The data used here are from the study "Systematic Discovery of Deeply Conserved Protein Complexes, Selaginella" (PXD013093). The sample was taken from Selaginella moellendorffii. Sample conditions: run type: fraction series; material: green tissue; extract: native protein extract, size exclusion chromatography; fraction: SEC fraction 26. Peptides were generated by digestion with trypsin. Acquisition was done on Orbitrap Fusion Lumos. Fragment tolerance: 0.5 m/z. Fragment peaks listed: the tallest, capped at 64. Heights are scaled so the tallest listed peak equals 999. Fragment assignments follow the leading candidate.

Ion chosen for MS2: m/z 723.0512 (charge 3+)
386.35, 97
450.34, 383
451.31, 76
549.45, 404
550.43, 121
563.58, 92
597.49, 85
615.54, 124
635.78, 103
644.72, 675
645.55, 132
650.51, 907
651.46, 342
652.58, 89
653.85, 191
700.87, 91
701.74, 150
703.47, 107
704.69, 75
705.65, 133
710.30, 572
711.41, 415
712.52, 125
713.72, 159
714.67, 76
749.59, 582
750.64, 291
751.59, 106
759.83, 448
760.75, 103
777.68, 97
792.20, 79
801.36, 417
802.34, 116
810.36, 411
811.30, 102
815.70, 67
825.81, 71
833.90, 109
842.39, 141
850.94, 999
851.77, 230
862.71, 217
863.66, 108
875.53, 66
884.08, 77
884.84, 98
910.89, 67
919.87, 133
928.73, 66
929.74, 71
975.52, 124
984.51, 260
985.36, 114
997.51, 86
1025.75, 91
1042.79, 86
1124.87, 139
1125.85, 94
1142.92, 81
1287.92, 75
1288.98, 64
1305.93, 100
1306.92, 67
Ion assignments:
450.34 → y3
549.45 → y4
650.51 → y5
749.59 → y6
862.71 → y7
1025.75 → y8
833.90 → y14++
884.08 → y15++
919.87 → y16++
984.51 → y17++
615.54 → b6
928.73 → b9
1305.93 → b12
710.30 → b13++
759.83 → b14++
810.36 → b15++
997.51 → b18++
910.89 → y16-H2O++
597.49 → b6-H2O
1287.92 → b12-H2O
644.72 → b12-H2O++
801.36 → b15-H2O++
850.94 → b16-H2O++
451.31 → y3 M+1
550.43 → y4 M+1
651.46 → y5 M+1
750.64 → y6 M+1
863.66 → y7 M+1
1288.98 → b12-H2O M+1
1306.92 → b12 M+1
Leading candidate: VTEATINQALTYLVTVQM(+15.99)R
Chance of being right: 99%
Other contenders: none
Modifications: oxidation on M18
Formula: C94H159N25O31S
Precursor mass error: -1.7 ppm
Cleavages seen: 13 of 18
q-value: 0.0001
Measured neutral mass: 2166.132 Da
Order taken from the database: V1-T2, N7-A9, L10-T11, Q17-M18